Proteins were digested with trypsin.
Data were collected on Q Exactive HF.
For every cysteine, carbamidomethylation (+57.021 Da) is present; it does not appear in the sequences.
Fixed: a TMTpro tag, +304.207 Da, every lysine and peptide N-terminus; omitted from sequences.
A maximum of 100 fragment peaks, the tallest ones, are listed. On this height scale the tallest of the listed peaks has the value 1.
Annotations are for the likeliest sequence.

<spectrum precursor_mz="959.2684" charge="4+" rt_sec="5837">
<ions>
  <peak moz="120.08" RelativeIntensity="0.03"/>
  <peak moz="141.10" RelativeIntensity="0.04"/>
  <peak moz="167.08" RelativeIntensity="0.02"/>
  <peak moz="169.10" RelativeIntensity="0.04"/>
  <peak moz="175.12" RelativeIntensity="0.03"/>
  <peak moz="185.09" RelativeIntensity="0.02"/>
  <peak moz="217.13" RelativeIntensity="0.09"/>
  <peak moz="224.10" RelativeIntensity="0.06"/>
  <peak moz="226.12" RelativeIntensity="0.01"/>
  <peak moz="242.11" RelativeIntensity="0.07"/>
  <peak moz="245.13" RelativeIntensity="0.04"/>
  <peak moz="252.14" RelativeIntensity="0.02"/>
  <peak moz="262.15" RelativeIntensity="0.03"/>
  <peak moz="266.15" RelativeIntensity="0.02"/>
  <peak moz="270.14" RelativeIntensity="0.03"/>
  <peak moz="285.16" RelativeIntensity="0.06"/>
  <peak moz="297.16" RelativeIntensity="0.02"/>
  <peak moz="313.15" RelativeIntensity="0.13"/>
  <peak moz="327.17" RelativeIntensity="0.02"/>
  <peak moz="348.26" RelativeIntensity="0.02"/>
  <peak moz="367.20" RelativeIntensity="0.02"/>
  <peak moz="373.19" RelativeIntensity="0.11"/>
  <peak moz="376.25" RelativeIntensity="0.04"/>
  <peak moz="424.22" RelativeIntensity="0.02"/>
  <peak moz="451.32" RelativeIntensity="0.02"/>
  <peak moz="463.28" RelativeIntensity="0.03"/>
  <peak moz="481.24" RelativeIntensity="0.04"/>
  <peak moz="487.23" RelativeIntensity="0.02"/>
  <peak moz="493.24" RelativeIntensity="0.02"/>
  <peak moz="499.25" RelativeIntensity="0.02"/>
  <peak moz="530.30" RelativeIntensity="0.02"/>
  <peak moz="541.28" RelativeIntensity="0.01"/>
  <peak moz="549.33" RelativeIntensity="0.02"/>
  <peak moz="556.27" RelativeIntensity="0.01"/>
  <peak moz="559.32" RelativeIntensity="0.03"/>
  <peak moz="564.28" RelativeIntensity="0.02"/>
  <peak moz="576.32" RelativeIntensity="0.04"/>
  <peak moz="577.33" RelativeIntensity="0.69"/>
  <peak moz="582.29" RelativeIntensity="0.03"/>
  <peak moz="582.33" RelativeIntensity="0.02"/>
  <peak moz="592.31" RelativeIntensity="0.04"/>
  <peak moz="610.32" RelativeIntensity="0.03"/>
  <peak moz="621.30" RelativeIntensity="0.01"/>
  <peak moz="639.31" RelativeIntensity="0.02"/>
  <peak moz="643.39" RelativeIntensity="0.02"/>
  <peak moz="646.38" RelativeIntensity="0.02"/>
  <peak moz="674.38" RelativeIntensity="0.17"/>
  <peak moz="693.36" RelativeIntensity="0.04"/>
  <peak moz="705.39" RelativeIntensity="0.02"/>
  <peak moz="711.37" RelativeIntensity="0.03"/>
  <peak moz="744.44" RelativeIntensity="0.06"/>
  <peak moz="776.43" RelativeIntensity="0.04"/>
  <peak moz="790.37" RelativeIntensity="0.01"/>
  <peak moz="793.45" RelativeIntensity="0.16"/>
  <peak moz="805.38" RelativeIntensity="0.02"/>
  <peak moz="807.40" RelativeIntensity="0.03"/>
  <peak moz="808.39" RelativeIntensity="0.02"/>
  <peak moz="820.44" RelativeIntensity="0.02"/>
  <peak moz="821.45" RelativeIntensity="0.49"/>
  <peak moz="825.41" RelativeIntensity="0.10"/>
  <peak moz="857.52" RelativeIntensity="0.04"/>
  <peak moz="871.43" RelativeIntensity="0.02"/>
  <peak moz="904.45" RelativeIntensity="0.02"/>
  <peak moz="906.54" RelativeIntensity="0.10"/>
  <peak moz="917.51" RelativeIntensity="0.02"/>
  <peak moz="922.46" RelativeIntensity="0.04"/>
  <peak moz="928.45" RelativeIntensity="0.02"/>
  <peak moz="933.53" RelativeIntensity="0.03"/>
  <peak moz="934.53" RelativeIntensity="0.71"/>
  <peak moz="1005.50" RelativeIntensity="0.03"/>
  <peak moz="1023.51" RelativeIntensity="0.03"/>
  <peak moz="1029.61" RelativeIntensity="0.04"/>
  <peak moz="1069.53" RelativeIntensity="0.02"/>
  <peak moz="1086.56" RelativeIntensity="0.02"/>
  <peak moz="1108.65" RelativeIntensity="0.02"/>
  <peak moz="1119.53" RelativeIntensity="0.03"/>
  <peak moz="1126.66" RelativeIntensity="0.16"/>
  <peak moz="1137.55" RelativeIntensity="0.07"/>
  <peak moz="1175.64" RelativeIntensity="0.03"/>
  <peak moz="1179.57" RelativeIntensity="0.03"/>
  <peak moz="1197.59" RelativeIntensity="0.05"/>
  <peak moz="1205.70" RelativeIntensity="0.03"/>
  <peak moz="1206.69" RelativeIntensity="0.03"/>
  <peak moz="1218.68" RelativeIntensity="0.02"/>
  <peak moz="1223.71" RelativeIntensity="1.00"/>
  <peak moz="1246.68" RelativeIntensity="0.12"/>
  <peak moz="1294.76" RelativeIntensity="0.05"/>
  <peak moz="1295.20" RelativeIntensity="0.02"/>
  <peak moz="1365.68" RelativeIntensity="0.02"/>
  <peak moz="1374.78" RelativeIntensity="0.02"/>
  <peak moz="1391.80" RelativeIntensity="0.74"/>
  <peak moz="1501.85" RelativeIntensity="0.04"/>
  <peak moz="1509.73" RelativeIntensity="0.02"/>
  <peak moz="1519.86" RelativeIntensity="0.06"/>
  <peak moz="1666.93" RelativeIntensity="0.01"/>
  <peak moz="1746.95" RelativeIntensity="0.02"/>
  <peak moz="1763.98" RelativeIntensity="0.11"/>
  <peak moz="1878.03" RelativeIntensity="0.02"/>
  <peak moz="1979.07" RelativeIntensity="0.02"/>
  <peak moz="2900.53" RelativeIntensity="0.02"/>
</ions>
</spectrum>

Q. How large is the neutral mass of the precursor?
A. Computed: 3833.044 Da. Method: (m/z − 1.00728) × 4.

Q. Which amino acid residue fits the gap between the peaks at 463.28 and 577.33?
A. A residue mass of 114.04, that of asparagine (N), matches the observed gap of 114.05.

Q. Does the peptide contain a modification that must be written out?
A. No modification to report.

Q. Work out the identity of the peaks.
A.
120.08,imm F
141.10,internal-AP-CO
167.08,internal-PS-H2O
169.10,internal-AP
175.12,y(1)
185.09,internal-PS
217.13,internal-PF-CO
224.10,internal-PSG-H2O
226.12,internal-QP
242.11,internal-PSG
245.13,internal-PF
252.14,internal-PAT-H2O
266.15,internal-PAP
270.14,internal-PAT
297.16,internal-QPA
313.15,internal-TNP
327.17,internal-PATG
348.26,a(1)
367.20,internal-PPAT
373.19,internal-PFQ
376.25,b(1)
424.22,internal-PATGP
463.28,b(2)
481.24,internal-PSGAPA
487.23,internal-NPFQ
499.25,internal-PSVTN
530.30,y(4)
541.28,internal-PFQPA
549.33,a(3)
559.32,b(3)-H2O
577.33,b(3)
643.39,y(5)
646.38,a(4)
674.38,b(4)
744.44,y(6)
793.45,a(5)
821.45,b(5)
857.52,y(7)
906.54,a(6)
917.51,b(6)-NH3
934.53,b(6)
1029.61,y(9)
1108.65,y(10)-H2O
1126.66,y(10)
1175.64,b(9)
1205.70,y(11)-H2O
1206.69,y(11)-NH3
1218.68,a(10)
1223.71,y(11)
1246.68,b(10)
1294.76,y(12)
1374.78,y(13)-NH3
1391.80,y(13)
1501.85,y(14)-H2O
1519.86,y(14)
1666.93,y(15)
1746.95,y(16)-NH3
1763.98,y(16)
1878.03,y(17)
1979.07,y(18)
2900.53,y(29)

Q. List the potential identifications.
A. {"ASNPFLPSGAPATGPSVTNPFQPAPPATLTLNQLR": "99%"}